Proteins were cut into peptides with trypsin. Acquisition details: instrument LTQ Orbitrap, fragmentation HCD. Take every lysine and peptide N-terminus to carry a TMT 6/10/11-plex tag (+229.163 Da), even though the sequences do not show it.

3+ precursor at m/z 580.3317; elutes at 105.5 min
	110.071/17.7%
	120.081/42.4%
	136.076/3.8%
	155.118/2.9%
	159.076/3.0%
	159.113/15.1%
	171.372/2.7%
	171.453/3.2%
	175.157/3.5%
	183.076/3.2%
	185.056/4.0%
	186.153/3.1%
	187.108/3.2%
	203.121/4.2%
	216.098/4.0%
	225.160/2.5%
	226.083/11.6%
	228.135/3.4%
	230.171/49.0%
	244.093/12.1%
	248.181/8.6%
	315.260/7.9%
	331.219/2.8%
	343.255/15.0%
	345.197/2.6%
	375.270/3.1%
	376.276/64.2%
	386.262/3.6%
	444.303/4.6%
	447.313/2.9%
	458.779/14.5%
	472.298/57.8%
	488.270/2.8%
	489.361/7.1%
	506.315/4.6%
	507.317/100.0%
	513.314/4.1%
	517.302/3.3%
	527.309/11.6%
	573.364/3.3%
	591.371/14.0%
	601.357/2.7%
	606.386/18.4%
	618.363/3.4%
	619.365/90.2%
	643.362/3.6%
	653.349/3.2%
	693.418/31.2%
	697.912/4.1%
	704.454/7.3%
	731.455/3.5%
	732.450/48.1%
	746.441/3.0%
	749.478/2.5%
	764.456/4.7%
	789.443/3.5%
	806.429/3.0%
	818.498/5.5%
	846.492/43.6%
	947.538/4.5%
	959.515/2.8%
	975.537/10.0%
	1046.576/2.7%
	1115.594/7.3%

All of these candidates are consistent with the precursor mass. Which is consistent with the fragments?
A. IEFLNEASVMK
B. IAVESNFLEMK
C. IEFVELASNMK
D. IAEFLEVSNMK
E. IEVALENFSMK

Selected: A, IEFLNEASVMK.

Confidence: near certain, 99%
Annotation: 507.317 y2; 619.365 b3; 376.276 y1; 472.298 b2; 230.171 tag ion; 732.450 b4; 846.492 b5; 120.081 F immonium; 693.418 y4; 606.386 y3; 159.113 internal SV-CO; 343.255 b1; 591.371 a3; 244.093 internal NE; 226.083 internal NE-H2O; 975.537 b6; 315.260 a1; 704.454 a4; 1115.594 b8-H2O; 818.498 a5; 764.456 y5; 444.303 a2; 947.538 a6; 216.098 internal NE-CO; 228.135 internal LN; 187.108 internal SV; 159.076 internal AS; 746.441 y5-H2O; 1046.576 b7; 601.357 b3-H2O